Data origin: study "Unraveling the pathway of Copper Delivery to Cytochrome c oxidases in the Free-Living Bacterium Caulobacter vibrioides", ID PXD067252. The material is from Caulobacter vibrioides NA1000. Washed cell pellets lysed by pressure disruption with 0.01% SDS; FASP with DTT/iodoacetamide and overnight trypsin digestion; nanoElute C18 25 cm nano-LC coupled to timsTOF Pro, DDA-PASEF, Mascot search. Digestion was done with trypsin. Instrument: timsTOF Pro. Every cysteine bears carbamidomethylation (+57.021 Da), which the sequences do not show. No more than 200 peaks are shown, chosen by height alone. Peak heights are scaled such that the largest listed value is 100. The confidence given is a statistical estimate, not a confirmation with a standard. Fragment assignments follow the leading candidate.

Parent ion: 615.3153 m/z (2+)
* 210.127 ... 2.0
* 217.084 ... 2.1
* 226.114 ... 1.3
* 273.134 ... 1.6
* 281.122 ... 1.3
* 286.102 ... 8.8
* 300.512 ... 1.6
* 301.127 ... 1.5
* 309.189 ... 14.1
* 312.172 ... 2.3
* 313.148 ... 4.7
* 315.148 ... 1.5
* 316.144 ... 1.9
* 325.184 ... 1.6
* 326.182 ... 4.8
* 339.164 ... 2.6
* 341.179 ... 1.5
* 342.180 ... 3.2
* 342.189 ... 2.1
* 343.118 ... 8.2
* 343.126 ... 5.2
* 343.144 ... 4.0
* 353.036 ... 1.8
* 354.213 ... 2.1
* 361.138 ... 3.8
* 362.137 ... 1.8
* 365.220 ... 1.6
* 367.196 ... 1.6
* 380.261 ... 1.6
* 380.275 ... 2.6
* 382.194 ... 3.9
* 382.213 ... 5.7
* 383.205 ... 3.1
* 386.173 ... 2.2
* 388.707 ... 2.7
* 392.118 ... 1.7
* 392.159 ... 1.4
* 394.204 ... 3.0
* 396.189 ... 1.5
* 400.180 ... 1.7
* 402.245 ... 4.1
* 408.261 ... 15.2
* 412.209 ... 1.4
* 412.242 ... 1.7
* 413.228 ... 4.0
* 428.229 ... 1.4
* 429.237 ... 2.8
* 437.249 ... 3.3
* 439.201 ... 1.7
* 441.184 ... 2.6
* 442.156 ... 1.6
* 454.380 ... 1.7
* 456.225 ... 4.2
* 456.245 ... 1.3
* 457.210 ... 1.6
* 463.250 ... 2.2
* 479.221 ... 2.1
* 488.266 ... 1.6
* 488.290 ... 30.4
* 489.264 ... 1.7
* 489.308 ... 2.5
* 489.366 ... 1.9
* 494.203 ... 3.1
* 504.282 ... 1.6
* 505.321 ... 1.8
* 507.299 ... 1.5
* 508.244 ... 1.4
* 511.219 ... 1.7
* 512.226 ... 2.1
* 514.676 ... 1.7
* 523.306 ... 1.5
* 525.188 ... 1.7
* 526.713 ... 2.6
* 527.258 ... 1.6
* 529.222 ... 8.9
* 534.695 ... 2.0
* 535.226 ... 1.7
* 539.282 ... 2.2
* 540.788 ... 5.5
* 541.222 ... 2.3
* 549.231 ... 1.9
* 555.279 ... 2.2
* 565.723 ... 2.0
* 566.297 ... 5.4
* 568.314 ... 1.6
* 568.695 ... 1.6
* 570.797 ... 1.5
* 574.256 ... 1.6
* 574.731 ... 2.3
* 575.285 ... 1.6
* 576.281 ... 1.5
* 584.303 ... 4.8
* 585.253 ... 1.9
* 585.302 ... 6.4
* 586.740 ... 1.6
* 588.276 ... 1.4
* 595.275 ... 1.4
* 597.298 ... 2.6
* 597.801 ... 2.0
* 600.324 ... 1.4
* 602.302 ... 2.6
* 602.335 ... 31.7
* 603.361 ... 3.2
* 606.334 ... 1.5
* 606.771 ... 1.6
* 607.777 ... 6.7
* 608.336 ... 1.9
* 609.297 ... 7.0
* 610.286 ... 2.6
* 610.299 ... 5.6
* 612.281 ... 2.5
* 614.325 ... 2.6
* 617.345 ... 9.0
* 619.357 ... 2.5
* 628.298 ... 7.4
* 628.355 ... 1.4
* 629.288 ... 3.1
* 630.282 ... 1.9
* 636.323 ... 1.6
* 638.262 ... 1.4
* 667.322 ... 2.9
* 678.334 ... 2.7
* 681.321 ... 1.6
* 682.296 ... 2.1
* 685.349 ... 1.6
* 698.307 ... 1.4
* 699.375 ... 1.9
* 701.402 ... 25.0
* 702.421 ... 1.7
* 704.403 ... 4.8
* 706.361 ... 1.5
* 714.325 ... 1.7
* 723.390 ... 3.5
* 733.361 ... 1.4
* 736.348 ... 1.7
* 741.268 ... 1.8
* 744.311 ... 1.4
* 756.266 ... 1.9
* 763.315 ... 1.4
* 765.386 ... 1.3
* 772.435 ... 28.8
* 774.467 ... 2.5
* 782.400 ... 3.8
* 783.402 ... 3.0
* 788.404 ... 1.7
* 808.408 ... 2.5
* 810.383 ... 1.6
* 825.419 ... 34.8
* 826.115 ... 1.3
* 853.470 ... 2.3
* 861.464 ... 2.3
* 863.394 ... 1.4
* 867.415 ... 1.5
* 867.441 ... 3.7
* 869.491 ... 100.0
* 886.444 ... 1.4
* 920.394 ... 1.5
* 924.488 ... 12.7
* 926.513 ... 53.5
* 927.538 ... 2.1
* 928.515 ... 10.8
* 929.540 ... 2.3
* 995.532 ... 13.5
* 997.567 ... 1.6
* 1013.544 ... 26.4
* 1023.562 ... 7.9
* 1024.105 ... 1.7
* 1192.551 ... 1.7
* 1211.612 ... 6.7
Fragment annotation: 488.290 = y(4)+, 602.335 = y(5)+ +N, 701.402 = y(6)+ +V, 772.435 = y(7)+ +A, 869.491 = y(8)+ +P, 926.513 = y(9)+ +G, 1013.544 = y(10)+ +S, 217.084 = b(2)+ +DT, 361.138 = b(4)+ +SG, 529.222 = b(6)+ +PA, 628.298 = b(7)+ +V, 585.302 = y(5)-NH3+, 995.532 = y(10)-H2O+, 286.102 = b(3)-H2O+, 343.126 = b(4)-H2O+, 511.219 = b(6)-H2O+, 610.286 = b(7)-H2O+, 313.148 = internal-SGPA, 343.144 = internal-NPM, 456.225 = internal-NPMI, 610.299 = internal-PAVNPM
Proposed peptides:
1. DTSGPAVNPMIK - high, 99%
Calculated monoisotopic mass: 1228.6122 Da
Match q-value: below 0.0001
From protein: K(+)-insensitive pyrophosphate-energized proton pump (hppA, Q9A8J0)
Protein's organism: Caulobacter vibrioides